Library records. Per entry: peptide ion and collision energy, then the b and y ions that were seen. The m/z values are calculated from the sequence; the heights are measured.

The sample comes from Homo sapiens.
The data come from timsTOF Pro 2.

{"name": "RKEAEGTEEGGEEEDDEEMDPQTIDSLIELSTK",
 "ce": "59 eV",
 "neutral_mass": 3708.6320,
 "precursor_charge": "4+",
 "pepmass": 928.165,
 "m_z": [335.193,448.277,572.765,577.319,614.326,637.286,671.347,674.372,690.403,701.808,722.898,766.329,780.412,890.519,901.437,945.877,1005.546,1010.398,1030.480,1032.488,1075.919,1118.630,1133.432,1219.678,1510.625],
 "ab": [565,317,820,413,379,448,241,62,76,999,565,517,269,407,282,310,510,531,62,90,475,579,517,145,62],
 "ion": ["y3","y4","b11++","y5","b5","b12++","b6","y12++","y6","b13++","y13++","b14++","y14++","y8","b8","b17++","y9","b18++","b9","y18++","b19++","y10","b20++","y11","b27++"]}

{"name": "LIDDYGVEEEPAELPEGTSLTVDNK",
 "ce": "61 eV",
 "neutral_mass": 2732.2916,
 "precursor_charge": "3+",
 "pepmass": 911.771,
 "m_z": [261.156,342.202,376.183,475.251,576.299,580.793,677.314,689.383,776.415,785.902,877.463,905.425,934.484,1034.468,1063.527,1160.579,1163.510,1331.600,1460.643,1573.727],
 "ab": [560,327,999,353,594,517,482,301,362,370,233,293,396,448,164,456,405,405,534,77],
 "ion": ["y2","b3","y3","y4","y5","y11++","b6","y6","y7","y15++","y8","b8","y9","b9","y10","y11","b10","b12","b13","b14"]}

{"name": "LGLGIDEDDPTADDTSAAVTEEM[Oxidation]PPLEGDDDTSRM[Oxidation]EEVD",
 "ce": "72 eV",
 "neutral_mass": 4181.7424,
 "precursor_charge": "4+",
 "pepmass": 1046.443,
 "m_z": [233.113,284.197,341.218,441.187,454.302,569.329,638.234,698.372,794.335,813.399,862.352,881.367,910.878,928.426,982.415,984.396,1025.479,1048.917,1097.442,1113.438,1126.526,1163.962,1197.563,1212.469,1213.496,1312.590,1327.495,1378.573,1384.517,1427.617,1493.600,1513.559,1528.665,1579.643,1615.697,1626.644,1686.734,1723.696,1757.771,1820.749,1856.840],
 "ab": [371,388,342,188,320,348,320,417,428,468,394,251,594,999,51,131,148,377,51,200,285,114,314,245,314,354,228,51,314,148,228,126,131,194,74,108,120,57,154,337,143],
 "ion": ["y2","b3","b4","y7++","b5","b6","y5","b7","y6","b8","y15++","y7","y16++","b9","y8","y17++","b10","y18++","y9","y19++","b11","y20++","b12","y10","y21++","b13","y11","y25++","y12","b14","y27++","y13","b15","y29++","b16","y14","b17","y15","b18","y16","b19"]}

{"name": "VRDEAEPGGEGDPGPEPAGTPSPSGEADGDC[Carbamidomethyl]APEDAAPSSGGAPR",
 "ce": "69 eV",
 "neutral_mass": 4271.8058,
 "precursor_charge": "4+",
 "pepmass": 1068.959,
 "m_z": [272.172,343.209,364.688,371.204,400.206,400.230,456.215,457.252,493.239,500.246,544.284,549.247,571.283,606.286,606.760,631.316,641.805,683.797,700.326,728.369,779.334,796.845,797.379,799.406,845.371,854.400,870.443,880.890,909.400,911.422,959.924,965.398,985.470,1008.451,1040.464,1051.967,1085.951,1097.486,1100.493,1114.512,1144.009,1177.993,1211.565,1212.513,1257.028,1272.560,1282.602,1309.566,1330.073,1358.584,1366.587,1416.097,1442.633,1463.640,1496.113,1531.631,1592.682,1614.681,1644.679,1689.735,1729.708,1738.724,1760.772,1773.229,1851.772,1918.841],
 "ab": [100,122,290,126,53,89,104,155,91,40,164,78,106,387,100,157,84,195,481,999,62,108,73,239,118,124,191,170,16,44,98,20,71,106,67,87,95,95,95,106,108,108,193,111,73,84,73,35,77,44,102,126,49,20,80,142,84,87,36,36,40,47,16,93,58,38],
 "ion": ["y2","y3","y8++","b3","y9++","y4","b9++","y5","y11++","b4","y6","b11++","b5","y13++","b12++","y7","y14++","b14++","b6","y8","y16++","b16++","b7","y9","b17++","b8","y10","b18++","b19++","b9","b20++","y20++","y11","b21++","b10","b22++","y23++","b11","b23++","y12","b24++","y25++","y13","b12","y27++","b27++","y14","b13","b28++","b29++","b14","b30++","y15","b15","b31++","b32++","b16","y17","b34++","b17","y18","y38++","b18","b37++","y40++","b20"]}

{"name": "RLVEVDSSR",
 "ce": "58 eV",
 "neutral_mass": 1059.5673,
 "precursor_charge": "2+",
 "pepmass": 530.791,
 "m_z": [175.119,262.151,270.192,349.183,369.261,464.210,498.303,563.278,597.372,692.321,712.399,791.389,799.431,886.463,904.473],
 "ab": [462,757,468,583,676,445,999,468,728,277,883,254,243,283,733],
 "ion": ["y1","y2","b2","y3","b3","y4","b4","y5","b5","y6","b6","y7","b7","b8","y8"]}

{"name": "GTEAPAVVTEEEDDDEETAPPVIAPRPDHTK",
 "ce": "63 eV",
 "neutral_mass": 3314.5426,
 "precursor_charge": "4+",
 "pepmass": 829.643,
 "m_z": [159.076,248.160,288.119,359.156,385.219,425.730,456.209,461.249,500.246,517.791,527.246,567.325,597.299,615.851,626.314,664.378,699.896,725.383,750.420,753.400,814.941,826.430,850.453,879.463,921.490,936.976,955.473,994.490,1034.574,1052.003,1084.516,1116.524,1133.643,1181.046,1213.558,1230.695,1245.567,1296.091,1327.748,1328.585,1345.625,1395.159,1398.785,1430.678,1443.612,1499.833,1558.639,1628.875,1687.682,1816.724],
 "ab": [22,35,223,147,63,19,40,80,40,50,66,86,148,154,163,999,92,123,121,19,63,20,232,18,172,32,4,28,125,27,11,20,54,21,10,92,21,25,54,20,28,21,13,23,23,18,25,11,18,15],
 "ion": ["b2","y2","b3","b4","y3","y7++","b5","y8++","y4","y9++","b6","y10++","y5","y11++","b7","y12++","y13++","b8","y14++","y6","y15++","b9","y7","y16++","y8","y17++","b10","y18++","y9","y19++","b11","y20++","y10","y21++","b12","y11","y22++","y23++","y12","b13","y24++","y25++","y13","y26++","b14","y14","b15","y15","b16","b17"]}

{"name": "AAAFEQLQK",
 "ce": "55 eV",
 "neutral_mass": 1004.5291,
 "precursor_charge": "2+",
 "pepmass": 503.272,
 "m_z": [275.171,388.255,490.230,516.314,645.357,792.425,863.462],
 "ab": [386,999,594,727,487,651,190],
 "ion": ["y2","y3","b5","y4","y5","y6","y7"]}

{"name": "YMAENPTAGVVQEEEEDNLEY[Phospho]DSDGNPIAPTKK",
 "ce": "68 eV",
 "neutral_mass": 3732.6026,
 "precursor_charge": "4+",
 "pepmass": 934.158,
 "m_z": [275.208,295.111,329.218,366.148,376.255,377.745,473.308,495.191,544.345,609.234,657.429,706.286,743.335,754.482,807.334,807.856,864.398,868.525,878.371,921.419,925.547,935.393,978.933,1034.461,1040.573,1043.454,1107.976,1127.605,1133.530,1172.497,1237.018,1261.588,1301.047,1350.582,1390.631,1400.116,1428.627,1464.145,1485.662,1519.673,1563.195,1614.705,1727.789,1841.832],
 "ab": [305,393,71,176,263,126,999,176,602,290,77,103,81,529,122,99,51,89,115,96,184,556,70,73,73,86,139,52,55,78,112,33,83,83,15,67,78,65,62,36,83,70,62,28],
 "ion": ["y2","b2","y6++","b3","y3","y7++","y4","b4","y5","b5","y6","b6","y13++","y7","b7","y14++","y15++","y8","b8","y16++","y9","b9","y17++","b10","y10","y18++","y19++","y11","b11","y20++","y21++","b12","y22++","y23++","b13","y24++","y25++","y26++","y13","b14","y28++","y14","y15","y16"]}

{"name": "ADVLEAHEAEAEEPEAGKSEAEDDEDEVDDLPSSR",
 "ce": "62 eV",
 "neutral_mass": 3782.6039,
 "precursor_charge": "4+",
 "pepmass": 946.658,
 "m_z": [223.622,262.151,286.140,349.183,399.224,446.236,509.246,528.266,559.320,566.759,568.765,599.304,633.286,674.347,688.794,697.807,736.362,789.374,865.405,888.442,936.442,982.448,1017.485,1046.969,1065.485,1132.512,1136.522,1146.983,1147.009,1195.509,1204.522,1261.554,1262.036,1265.564,1384.070,1394.607,1448.592,1613.153,1620.702,1691.740],
 "ab": [610,314,331,273,407,889,273,331,999,389,494,232,720,290,366,343,256,662,296,848,58,52,285,383,372,418,157,290,383,430,354,256,366,279,325,267,320,186,174,343],
 "ion": ["y4++","y2","b3","y3","b4","y4","y9++","b5","y5","y10++","b11++","b6","b12++","y6","y12++","b13++","b7","y7","b8","y8","b9","b19++","y9","b20++","b10","y10","b11","y21++","b22++","y22++","b23++","y11","b24++","b12","b26++","b13","b27++","b30++","b15","b16"]}

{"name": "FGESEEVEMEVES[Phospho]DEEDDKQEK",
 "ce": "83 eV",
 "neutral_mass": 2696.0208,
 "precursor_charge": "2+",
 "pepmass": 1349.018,
 "m_z": [276.155,334.140,404.214,421.172,532.309,550.214,647.336,679.257,762.363,778.325,891.405,907.368,1020.448,1038.408,1167.451,1431.516,1530.584],
 "ab": [331,423,509,999,906,496,159,271,265,212,258,132,377,66,66,225,271],
 "ion": ["y2","b3","y3","b4","y4","b5","y5","b6","y6","b7","y7","b8","y8","b9","b10","y11","y12"]}

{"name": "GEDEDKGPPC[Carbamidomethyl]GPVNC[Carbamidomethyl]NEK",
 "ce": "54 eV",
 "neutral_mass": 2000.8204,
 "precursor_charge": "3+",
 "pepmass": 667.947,
 "m_z": [187.071,276.155,302.098,390.198,414.672,430.700,431.141,459.211,463.199,539.226,543.214,546.168,550.229,587.753,620.251,636.279,664.272,664.790,674.263,728.837,731.284,763.340,786.351,828.337,850.872,860.393,908.385,917.415,928.365,1077.445,1085.420,1142.442,1174.498,1271.551,1328.572],
 "ab": [468,753,545,362,299,333,198,415,319,613,43,323,343,536,246,400,999,425,208,275,420,87,333,309,246,622,459,676,140,463,251,261,246,183,43],
 "ion": ["b2","y2","b3","y3","b8++","y7++","b4","y8++","b9++","y9++","b10++","b5","y4","y10++","b12++","y11++","y5","y12++","b6","y13++","b7","y6","y14++","b8","y15++","y7","y16++","y8","b17++","y9","b10","b11","y10","y11","y12"]}

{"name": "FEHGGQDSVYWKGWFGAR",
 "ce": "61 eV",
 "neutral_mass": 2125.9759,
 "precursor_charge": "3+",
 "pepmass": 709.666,
 "m_z": [246.156,303.178,328.643,411.224,414.177,450.246,471.199,528.220,585.796,635.330,636.325,656.279,678.846,693.347,746.336,771.306,821.442,828.900,857.410,858.338,925.940,941.421,957.406,990.461,1007.521,1120.469,1170.584,1269.653,1306.549,1356.685,1471.712,1491.665,1656.792,1713.813],
 "ab": [121,253,263,97,268,400,140,159,204,151,265,170,123,999,95,294,646,137,201,125,192,114,265,111,414,388,140,116,83,45,71,28,104,26],
 "ion": ["y2","y3","b6++","y7++","b3","y4","b4","b5","y9++","y10++","y5","b6","y11++","y6","b13++","b7","y7","y14++","y15++","b8","y16++","b16++","b9","y17++","y8","b10","y9","y10","b11","y11","y12","b13","y14","y15"]}

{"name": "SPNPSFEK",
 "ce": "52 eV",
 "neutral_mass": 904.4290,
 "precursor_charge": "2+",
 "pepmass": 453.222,
 "m_z": [185.092,276.155,423.224,483.220,510.256,607.309,721.352],
 "ab": [928,999,657,785,699,642,342],
 "ion": ["b2","y2","y3","b5","y4","y5","y6"]}